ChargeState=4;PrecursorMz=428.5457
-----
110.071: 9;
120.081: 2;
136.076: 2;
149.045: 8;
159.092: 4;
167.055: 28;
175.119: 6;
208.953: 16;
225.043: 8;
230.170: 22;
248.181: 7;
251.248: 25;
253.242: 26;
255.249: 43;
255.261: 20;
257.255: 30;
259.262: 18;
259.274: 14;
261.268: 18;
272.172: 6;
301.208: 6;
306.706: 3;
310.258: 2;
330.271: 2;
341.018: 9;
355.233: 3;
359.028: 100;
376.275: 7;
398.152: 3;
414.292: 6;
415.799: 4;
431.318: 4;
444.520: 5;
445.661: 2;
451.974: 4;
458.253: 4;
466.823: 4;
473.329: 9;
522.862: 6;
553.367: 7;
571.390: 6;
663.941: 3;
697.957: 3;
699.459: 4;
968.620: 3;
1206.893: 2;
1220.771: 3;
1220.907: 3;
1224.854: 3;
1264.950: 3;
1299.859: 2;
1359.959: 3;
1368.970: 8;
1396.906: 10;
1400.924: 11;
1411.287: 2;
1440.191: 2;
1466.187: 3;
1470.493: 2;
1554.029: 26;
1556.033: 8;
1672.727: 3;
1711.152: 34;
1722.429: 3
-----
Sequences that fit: {"[TMT6plex]-ALRPLTK[TMT6plex]PK[TMT6plex]": 0.90}
Modified residues: a TMT 6/10/11-plex tag on the N-terminus, a TMT 6/10/11-plex tag on K7 and a TMT 6/10/11-plex tag on K9
Molecular formula: C71[13C]12H146N17[15N]3O17
Calculated mass: 1710.1488 Da
Intensity explained: 16%
Bonds covered: 7 of 8
From protein: 60S ribosomal protein L32 (A0A3Q2CX18)
Organism: Cyprinodon variegatus
Neutral mass: 1710.154 Da
Labelled peaks: 230.170 cleaved tag | 301.208 b1 | 376.275 y1 | 414.292 b2 | 415.799 y3²⁺ | 473.329 y2 | 522.862 y5²⁺ | 553.367 b3-NH3 | 571.390 y6²⁺ | 1711.152 precursor

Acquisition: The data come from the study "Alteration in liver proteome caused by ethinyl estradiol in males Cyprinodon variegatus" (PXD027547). Derived from Cyprinodon variegatus. Sample details: run type: fraction series; material: liver; sex: male; TMT mix: 5 ethinyl estradiol 100 ng/L pools and 5 solvent control (DMSO) pools; time: 7 days exposure. Protease for the digest: trypsin. Tandem mass spectra were obtained on LTQ Orbitrap Elite.